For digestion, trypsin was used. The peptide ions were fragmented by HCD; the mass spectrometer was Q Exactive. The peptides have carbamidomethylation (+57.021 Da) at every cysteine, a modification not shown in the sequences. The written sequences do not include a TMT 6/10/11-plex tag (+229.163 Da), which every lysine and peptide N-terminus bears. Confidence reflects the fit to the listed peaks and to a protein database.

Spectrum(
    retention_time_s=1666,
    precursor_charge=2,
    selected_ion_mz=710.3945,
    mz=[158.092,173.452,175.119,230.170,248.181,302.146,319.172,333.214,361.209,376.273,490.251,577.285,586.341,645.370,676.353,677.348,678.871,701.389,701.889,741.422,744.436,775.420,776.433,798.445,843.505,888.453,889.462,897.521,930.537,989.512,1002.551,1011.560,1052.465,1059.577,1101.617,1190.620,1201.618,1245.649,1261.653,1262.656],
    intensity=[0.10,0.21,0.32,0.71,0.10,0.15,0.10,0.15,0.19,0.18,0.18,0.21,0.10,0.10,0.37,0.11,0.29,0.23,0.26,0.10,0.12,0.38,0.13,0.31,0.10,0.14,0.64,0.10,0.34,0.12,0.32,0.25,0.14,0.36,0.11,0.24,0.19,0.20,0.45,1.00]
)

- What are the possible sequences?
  {"MESVVNLVGSR": "confident, 99%"}

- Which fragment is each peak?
  158.092  y(1)-NH3
175.119  y(1)
230.170  tag ion
302.146  y(3)-NH3
319.172  y(3)
333.214  a(1)
361.209  b(1)
490.251  b(2)
577.285  b(3)
645.370  y(6)
676.353  b(4)
701.389  prec-H2O++
701.889  prec-NH3++
744.436  y(7)
775.420  b(5)
843.505  y(8)
889.462  b(6)
930.537  y(9)
1002.551  b(7)
1059.577  y(10)
1101.617  b(8)